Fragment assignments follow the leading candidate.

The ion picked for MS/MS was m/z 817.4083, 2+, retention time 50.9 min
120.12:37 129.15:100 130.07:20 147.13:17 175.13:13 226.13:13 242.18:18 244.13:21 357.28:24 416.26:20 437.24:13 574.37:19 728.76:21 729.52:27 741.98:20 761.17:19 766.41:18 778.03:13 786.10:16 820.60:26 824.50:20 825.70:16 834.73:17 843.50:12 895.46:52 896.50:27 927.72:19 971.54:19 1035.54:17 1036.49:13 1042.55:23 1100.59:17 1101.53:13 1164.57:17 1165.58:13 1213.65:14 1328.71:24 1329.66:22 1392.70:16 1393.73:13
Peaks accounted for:
m/z 175.13: y1 +R
m/z 416.26: y3 +LQ
m/z 1035.54: y8
m/z 1164.57: y9 +E
m/z 1392.70: y11 +DL
m/z 761.17: y12^2 +K
m/z 242.18: b2 +IK
m/z 357.28: b3 +D
m/z 843.50: b7
m/z 1036.49: y8 13C
m/z 1165.58: y9 13C
m/z 1393.73: y11 13C
Best hit: IKDLEDEIM[Oxidation]DLQR
Chance of being right: 0.99
Molecular formula: C68H116N18O26S
Explained intensity: 23%
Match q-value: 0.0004
Protein match: Uncharacterized protein (A0A913WWE5)
Protein's organism: Exaiptasia diaphana
Observed mass: 1632.802 Da
Stretches of unproven order: D6-E7, I8-D10, L11-Q12

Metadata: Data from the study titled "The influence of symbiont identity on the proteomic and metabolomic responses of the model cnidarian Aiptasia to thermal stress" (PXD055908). Sample source (organism): Exaiptasia diaphana. The sample: material: host tissue fraction (symbionts removed). The sample was digested using trypsin. Tandem mass spectra were obtained on Orbitrap Fusion Lumos by means of HCD fragmentation. Fragment tolerance: 0.5 m/z.